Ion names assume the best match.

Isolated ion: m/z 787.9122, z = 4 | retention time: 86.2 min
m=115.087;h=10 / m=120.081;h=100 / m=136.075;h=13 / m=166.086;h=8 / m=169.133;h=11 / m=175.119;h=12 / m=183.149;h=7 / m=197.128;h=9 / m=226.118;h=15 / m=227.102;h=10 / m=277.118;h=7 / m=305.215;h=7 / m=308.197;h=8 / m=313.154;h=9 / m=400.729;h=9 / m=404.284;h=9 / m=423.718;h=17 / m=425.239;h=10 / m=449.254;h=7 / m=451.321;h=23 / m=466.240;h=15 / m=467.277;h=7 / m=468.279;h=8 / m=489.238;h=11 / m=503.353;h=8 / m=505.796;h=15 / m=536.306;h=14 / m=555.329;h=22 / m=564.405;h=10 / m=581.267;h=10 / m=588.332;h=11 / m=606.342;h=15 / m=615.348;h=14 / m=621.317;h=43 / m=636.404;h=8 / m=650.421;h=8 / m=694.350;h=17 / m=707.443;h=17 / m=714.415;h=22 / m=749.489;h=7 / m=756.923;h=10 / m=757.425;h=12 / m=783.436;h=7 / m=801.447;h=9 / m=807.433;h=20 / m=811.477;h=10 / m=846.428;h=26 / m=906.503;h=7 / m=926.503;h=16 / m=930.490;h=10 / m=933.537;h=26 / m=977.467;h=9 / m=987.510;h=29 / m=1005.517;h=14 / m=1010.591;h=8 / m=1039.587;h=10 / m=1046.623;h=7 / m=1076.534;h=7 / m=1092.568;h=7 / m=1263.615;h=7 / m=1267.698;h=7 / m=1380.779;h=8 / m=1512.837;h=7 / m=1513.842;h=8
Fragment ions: 175.119 = y1 +R; 466.240 = y3 +YQ; 581.267 = y4 +D; 694.350 = y5 +I; 807.433 = y6 +L; 906.503 = y7 +V; 1092.568 = y9 +DA; 1512.837 = y13; 756.923 = y13++; 621.317 = b3 +(+304.21)-SND; 846.428 = b5 +PQ; 977.467 = b6 +M; 1076.534 = b7 +V; 308.197 = internal-PPL; 536.306 = internal-PPLLD; 120.081 = F immonium; 136.075 = Y immonium; 305.215 = whole tag; 757.425 = y13++ isotope; 1513.842 = y13 isotope
Potential peptides: {"(+304.21)-SNDPQMVAENFVPPLLDAVLIDYQR": "99%"}
Molecular formula: C135[13C]7H223N33[15N]2O43S
Theoretical neutral mass: 3147.6235 Da
Error: -1.2 ppm
Bond coverage: 12 of 24
From protein: Exportin-1 (XPO1, O14980)
Protein's organism: Homo sapiens
Order not fixed by the main ion series: S1-D3, P4-Q5, A8-V12, P13-L16, D17-A18, Y23-Q24

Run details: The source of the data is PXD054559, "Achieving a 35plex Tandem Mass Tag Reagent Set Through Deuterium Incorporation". Biological source: Homo sapiens. Proteins were cut into peptides with trypsin. Fragmentation was carried out by HCD.